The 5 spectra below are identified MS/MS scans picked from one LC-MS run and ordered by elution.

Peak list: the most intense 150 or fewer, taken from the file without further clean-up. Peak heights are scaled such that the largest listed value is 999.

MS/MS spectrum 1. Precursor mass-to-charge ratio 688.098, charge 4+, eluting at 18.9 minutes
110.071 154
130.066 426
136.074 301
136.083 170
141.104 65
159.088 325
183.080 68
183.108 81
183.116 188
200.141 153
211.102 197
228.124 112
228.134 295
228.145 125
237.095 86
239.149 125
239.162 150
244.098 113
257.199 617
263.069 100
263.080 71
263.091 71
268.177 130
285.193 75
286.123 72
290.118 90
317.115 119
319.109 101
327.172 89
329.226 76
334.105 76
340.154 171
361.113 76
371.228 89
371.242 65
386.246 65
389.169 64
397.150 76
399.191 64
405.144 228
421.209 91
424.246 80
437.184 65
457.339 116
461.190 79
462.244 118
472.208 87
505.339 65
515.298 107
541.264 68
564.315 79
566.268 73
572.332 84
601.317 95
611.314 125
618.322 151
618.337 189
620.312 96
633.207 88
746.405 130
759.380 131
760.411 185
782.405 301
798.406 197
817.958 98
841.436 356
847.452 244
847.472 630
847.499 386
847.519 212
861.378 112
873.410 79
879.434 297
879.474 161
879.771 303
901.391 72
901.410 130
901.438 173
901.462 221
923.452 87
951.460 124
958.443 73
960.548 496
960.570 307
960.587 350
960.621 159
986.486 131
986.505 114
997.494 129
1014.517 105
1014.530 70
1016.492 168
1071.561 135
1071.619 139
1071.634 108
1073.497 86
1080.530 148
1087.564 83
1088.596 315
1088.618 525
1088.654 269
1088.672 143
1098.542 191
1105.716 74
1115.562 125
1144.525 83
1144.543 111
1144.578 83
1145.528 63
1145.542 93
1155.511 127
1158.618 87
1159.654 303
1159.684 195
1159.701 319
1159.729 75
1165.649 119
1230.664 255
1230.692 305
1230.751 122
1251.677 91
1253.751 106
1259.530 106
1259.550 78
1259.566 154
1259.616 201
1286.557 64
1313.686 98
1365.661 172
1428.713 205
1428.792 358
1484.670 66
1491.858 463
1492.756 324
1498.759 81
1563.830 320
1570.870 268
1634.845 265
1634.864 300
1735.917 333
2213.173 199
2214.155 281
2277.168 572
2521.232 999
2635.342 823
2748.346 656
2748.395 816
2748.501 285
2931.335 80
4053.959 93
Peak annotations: y3 +KWE (462.244), y4 +R (618.337), y5 +K (746.405), y6 +T (847.472), y6²⁺ (424.246), y7 +I (960.570), y8 +Q (1088.618), y9 +A (1159.654), y10 +A (1230.692), y12 +DM(ox) (1492.756), y13 +A (1563.830), y13²⁺ (782.405), y14 +A (1634.845), y15 +T (1735.917), y20³⁺ (798.406), y21³⁺ +E (841.436), y22³⁺ +N (879.434), b2 +LN (228.134), b4 +ED (472.208), b8 (1014.517), b9 +T (1115.562), b20²⁺ (1144.543), y4-NH3 (601.317), y8-NH3 (1071.619), y19-CH4SO (2214.155), b2-NH3 (211.102), b3-NH3 (340.154), b8-NH3 (997.494), b9-NH3 (1098.542), b11-H2O²⁺ (620.312), a2 (200.141), a8 (986.505), a9 (1087.564), int(M(ox)AA) (290.118), int(ADM(ox)) (334.105), int(TKR) (386.246), int(AADM(ox)) (405.144), y22³⁺+i (879.771)
Leading candidate: LNEDLRSWTAADM(ox)AAQITKRKWE (confidence 99%)
Calculated monoisotopic mass: 2748.3653 Da; Observed mass: 2748.363 Da

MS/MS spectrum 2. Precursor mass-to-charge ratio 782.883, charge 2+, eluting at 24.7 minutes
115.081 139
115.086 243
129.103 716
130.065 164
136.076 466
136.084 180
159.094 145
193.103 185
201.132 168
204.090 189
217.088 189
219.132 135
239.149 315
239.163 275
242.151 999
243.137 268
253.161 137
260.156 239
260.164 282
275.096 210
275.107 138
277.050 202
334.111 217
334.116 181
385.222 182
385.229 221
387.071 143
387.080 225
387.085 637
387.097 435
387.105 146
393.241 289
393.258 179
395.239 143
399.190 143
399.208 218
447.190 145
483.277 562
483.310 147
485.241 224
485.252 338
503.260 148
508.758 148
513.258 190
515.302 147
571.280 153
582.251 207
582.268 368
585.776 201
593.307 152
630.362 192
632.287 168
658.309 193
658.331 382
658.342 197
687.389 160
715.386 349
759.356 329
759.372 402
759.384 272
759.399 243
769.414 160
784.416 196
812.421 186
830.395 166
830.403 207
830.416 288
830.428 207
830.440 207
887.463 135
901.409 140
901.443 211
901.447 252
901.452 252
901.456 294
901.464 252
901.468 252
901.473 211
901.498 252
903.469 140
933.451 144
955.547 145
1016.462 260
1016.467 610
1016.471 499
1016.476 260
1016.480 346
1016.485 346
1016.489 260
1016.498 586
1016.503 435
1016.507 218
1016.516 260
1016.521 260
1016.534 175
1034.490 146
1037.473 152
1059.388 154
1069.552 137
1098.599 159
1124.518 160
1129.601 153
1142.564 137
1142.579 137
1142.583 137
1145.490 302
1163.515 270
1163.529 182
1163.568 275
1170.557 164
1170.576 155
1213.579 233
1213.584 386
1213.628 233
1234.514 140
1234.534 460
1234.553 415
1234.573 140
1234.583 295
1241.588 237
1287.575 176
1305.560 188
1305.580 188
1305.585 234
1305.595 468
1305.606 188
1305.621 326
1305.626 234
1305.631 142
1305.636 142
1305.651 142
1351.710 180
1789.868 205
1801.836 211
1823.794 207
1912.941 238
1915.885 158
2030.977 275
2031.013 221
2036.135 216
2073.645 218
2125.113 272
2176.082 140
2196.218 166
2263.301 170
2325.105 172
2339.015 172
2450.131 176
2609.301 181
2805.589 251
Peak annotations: y2 +QI (260.164), b3 +DLR (385.222), b5 +SW (658.331), b6 +T (759.384), b7 +A (830.416), b8 +A (901.452), b9 +D (1016.480), b10 +M(ox) (1163.515), b11 +A (1234.553), b12 +A (1305.585), y2-H2O (242.151), y2-NH3 (243.137), b11-CH4SO (1170.557), b12-CH4SO (1241.588), b12-H2O (1287.575), imm W (159.094)
Leading candidate: DLRSWTAADM(ox)AAQI (confidence 90%)
Calculated monoisotopic mass: 1563.7351 Da; Observed mass: 1563.751 Da

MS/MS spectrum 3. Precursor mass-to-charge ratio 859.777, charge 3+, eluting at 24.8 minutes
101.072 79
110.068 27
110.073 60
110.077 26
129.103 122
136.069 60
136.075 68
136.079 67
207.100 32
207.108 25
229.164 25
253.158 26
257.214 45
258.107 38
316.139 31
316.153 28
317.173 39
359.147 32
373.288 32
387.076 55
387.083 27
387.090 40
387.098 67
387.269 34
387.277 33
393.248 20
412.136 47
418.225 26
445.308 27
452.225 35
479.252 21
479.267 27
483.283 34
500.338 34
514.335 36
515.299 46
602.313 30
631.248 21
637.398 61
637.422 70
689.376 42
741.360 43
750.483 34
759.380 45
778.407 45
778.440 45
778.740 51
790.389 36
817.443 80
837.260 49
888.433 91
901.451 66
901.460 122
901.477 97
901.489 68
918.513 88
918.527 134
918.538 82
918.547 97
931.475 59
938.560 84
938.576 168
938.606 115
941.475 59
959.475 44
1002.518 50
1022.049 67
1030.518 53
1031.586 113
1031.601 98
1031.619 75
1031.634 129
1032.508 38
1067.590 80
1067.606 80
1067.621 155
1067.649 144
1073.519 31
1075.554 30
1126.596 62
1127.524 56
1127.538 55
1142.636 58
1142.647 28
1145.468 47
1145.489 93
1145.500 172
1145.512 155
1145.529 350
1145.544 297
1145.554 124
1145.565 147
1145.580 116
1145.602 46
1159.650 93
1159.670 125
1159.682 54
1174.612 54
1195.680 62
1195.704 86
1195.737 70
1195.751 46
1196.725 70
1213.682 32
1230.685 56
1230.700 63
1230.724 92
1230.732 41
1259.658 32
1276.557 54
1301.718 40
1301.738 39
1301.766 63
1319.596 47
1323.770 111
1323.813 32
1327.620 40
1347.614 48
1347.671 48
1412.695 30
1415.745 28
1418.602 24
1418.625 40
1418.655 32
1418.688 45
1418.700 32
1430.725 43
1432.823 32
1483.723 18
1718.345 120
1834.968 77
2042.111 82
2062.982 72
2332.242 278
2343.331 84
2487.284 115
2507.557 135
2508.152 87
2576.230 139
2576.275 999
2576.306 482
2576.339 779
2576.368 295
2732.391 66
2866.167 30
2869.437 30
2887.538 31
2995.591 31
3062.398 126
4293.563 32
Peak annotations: y5 (689.376), y6 +K (817.443), y7 +T (918.513), y8 +I (1031.601), y9 +Q (1159.650), y10 +A (1230.700), y11 +A (1301.766), y12 +M (1432.823), y18²⁺ (1032.508), y20³⁺ +LR (778.407), b7 (888.433), b8 +A (959.475), b9 +A (1030.518), b10 +D (1145.529), b11 +M (1276.557), b12 +A (1347.614), b13 +A (1418.625), y7-NH3 (901.489), y9-NH3 (1142.636), y10-NH3 (1213.682), y12-NH3 (1415.745), b8-H2O (941.475), b10-H2O (1127.524), a8 (931.475), a9 (1002.518), a12 (1319.596), imm Q (101.072), y20³⁺+i (778.740)
Leading candidate: EDLRSWTAADMAAQITKRKWEA (confidence 90%)
Calculated monoisotopic mass: 2576.2806 Da; Observed mass: 2576.309 Da

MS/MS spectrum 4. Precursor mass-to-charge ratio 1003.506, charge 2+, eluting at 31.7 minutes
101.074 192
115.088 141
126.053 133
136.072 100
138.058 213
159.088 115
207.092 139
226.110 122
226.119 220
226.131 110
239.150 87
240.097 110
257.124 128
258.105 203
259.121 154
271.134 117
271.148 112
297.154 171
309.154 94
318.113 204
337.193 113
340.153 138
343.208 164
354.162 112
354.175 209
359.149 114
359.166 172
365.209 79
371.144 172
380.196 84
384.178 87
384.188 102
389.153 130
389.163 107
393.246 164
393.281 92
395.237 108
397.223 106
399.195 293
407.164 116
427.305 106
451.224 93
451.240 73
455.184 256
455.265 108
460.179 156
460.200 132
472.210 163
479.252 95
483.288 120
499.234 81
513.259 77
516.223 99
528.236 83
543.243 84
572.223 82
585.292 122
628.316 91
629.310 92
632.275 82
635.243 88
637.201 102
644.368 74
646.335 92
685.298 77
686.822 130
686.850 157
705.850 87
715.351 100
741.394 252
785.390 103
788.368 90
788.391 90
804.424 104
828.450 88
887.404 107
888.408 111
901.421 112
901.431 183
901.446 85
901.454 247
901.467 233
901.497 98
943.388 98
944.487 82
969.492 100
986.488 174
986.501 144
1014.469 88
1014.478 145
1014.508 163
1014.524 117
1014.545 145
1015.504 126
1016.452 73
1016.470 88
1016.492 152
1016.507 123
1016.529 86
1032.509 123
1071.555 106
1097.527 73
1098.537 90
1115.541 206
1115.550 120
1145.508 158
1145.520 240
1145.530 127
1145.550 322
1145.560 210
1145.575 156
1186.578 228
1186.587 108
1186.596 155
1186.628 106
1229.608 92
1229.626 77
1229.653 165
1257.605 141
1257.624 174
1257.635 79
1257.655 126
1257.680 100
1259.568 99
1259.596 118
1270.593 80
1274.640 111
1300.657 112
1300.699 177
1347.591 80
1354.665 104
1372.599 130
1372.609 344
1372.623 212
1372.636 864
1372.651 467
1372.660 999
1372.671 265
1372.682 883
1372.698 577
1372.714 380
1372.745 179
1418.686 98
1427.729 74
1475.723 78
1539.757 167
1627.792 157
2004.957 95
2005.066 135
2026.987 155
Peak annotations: b4 (472.210), b5 +L (585.292), b6 +R (741.394), b8 +SW (1014.508), b9 +T (1115.550), b10 +A (1186.587), b11 +A (1257.624), b11²⁺ (629.310), b12 +D (1372.651), b12²⁺ (686.822), b16²⁺ (887.404), y3-H2O (343.208), b3-NH3 (340.153), b4-NH3 (455.184), b9-H2O (1097.527), b9-NH3 (1098.537), b12-H2O (1354.665), b15-H2O (1627.792), a8 (986.501), a11 (1229.626), imm Q (101.074), b8+i (1015.504), b8+2i (1016.492)
Leading candidate: LNEDLRSWTAADMAAQIT (confidence 90%)
Calculated monoisotopic mass: 2004.9575 Da; Observed mass: 2004.997 Da

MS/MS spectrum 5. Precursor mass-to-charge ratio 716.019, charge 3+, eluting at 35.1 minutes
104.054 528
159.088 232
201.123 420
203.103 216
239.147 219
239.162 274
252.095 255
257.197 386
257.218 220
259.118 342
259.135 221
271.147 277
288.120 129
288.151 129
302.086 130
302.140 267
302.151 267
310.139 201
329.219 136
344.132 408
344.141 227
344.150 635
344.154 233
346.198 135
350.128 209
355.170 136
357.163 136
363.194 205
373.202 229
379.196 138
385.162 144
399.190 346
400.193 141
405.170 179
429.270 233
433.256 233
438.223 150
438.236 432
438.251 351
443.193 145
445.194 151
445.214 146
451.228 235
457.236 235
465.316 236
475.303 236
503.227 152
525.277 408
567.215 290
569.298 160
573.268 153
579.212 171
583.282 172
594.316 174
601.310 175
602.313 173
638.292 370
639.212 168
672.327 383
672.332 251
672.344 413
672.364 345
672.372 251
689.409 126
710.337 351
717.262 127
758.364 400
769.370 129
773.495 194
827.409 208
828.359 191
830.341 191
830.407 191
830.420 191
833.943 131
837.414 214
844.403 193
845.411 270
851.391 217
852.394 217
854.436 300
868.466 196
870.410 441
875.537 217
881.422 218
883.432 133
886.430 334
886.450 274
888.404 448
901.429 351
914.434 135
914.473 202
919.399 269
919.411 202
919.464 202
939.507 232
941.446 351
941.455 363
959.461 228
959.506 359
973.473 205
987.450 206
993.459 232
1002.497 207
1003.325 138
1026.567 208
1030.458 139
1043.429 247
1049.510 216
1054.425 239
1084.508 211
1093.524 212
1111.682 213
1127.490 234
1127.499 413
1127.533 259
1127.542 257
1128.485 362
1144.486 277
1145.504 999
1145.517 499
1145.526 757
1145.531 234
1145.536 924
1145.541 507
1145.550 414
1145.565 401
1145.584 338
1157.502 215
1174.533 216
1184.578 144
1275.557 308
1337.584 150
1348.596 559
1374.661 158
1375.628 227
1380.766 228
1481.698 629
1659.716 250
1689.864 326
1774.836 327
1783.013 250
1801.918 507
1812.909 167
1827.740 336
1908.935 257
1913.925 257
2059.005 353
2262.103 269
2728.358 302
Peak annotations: y2 +YQ (310.139), y3 +K (438.236), y4 +S (525.277), y5 +F (672.332), y7 +DV (886.430), y8 +S (973.473), y10 +SN (1174.533), y11 +T (1275.557), y11²⁺ (638.292), y15 (1689.864), y15²⁺ (845.411), y17²⁺ +DI (959.461), b3 +IDD (344.141), b4 +I (457.236), b7 +PFG (758.364), b13 (1375.628), y10-NH3 (1157.502), a2 (201.123), precursor-NH3³⁺ (710.337)
Leading candidate: IDDIPFGITSNSDVFSKYQ (confidence 99%)
Calculated monoisotopic mass: 2145.0266 Da; Observed mass: 2145.035 Da

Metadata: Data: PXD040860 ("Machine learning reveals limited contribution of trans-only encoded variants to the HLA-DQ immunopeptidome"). The sample under study is from Homo sapiens. Sample conditions: run type: fraction series; strain: IHW09060; material: HLA-homozygous B lymphoblastoid cells; medium: RPMI with 15% fetal bovine serum and sodium pyruvate; extract: HLA-DQ-bound peptides (SPVL3 antibody affinity eluate); fraction: RP-HPLC fraction 24. Enzyme: none (no digestion step). Source instrument: TripleTOF 5600.